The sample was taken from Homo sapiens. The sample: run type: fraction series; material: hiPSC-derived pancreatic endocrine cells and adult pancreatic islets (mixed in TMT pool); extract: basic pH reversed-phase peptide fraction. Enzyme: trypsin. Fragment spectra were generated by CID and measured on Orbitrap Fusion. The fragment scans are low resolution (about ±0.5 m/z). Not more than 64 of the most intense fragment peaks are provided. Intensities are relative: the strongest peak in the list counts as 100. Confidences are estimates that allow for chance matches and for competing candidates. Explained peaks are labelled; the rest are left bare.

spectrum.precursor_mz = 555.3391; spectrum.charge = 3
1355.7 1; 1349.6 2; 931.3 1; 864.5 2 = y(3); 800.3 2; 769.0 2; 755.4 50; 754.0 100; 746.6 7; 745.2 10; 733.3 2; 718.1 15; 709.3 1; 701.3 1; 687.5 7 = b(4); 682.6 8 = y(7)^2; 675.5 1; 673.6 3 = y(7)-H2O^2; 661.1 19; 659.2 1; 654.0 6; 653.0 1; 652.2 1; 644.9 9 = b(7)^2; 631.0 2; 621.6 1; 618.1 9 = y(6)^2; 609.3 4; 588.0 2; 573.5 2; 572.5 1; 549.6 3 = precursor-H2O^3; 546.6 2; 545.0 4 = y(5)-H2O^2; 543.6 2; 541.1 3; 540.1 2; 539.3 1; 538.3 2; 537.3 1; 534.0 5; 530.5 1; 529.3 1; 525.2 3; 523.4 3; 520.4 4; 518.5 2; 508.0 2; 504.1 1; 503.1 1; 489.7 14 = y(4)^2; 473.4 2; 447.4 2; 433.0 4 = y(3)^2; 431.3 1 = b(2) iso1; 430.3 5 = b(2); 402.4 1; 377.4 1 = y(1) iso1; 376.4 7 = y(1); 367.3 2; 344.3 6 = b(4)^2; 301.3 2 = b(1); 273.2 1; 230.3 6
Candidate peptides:
1. (tmt)-AEQEIMK(tmt)K(tmt) [99%]
Calculated mass: 1662.9947 Da
Precursor mass error: +0.5 ppm
Intensity explained: 23%
Bond coverage: 5 of 7
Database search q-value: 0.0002
Protein: Insulin-like growth factor 2 mRNA-binding protein 1 (IGF2BP1, Q9NZI8)
Organism: Homo sapiens
Neutral mass: 1662.995 Da
Order taken from the database: Q3-E4, M6-K7